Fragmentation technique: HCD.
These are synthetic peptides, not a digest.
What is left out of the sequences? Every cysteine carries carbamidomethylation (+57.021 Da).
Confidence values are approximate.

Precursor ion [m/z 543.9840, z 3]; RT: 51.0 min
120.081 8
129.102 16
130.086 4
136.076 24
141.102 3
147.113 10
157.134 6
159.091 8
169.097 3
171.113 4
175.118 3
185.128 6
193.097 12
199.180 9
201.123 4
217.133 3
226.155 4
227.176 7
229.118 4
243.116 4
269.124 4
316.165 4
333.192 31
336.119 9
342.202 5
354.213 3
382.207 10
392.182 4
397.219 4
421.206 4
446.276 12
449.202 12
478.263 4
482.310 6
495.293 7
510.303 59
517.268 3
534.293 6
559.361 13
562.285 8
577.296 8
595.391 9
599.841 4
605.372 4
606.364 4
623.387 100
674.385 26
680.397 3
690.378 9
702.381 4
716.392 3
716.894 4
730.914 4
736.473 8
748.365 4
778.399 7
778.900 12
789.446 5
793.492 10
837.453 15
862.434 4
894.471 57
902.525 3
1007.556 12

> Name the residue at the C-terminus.
It is lysine (K).

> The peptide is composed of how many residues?
Residues: 14.

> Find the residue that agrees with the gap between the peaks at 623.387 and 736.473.
The gap amounts to 113.086; the matching residue is leucine or isoleucine (L/I) at residue mass 113.084.

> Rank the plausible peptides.
KPNGIILGYDLLWK
Probability correct: 0.99

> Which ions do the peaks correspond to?
| m/z | ion |
|---|---|
| 129.102 | y1-H2O |
| 130.086 | y1-NH3 |
| 136.076 | immonium Y |
| 147.113 | y1 |
| 159.091 | immonium W |
| 171.113 | GI internal |
| 199.180 | II-CO internal |
| 201.123 | DL-CO internal |
| 226.155 | b2 |
| 227.176 | II internal |
| 229.118 | DL internal |
| 269.124 | PNG internal |
| 316.165 | y2-NH3 |
| 333.192 | y2 |
| 336.119 | GYD internal |
| 342.202 | DLL internal |
| 382.207 | PNGI internal |
| 392.182 | YDL internal |
| 397.219 | b4 |
| 446.276 | y3 |
| 449.202 | LGYD internal |
| 482.310 | a5 |
| 495.293 | PNGII internal |
| 510.303 | b5 |
| 559.361 | y4 |
| 595.391 | a6 |
| 605.372 | b6-H2O |
| 606.364 | b6-NH3 |
| 623.387 | b6 |
| 674.385 | y5 |
| 736.473 | b7 |
| 793.492 | b8 |
| 837.453 | y6 |
| 894.471 | y7 |
| 1007.556 | y8 |

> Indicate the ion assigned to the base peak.
It is b6 at m/z 623.387: the first 6 residues (KPNGII), charge 1+.

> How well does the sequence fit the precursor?
The m/z should be 543.9836 in theory, so the error is +0.7 ppm.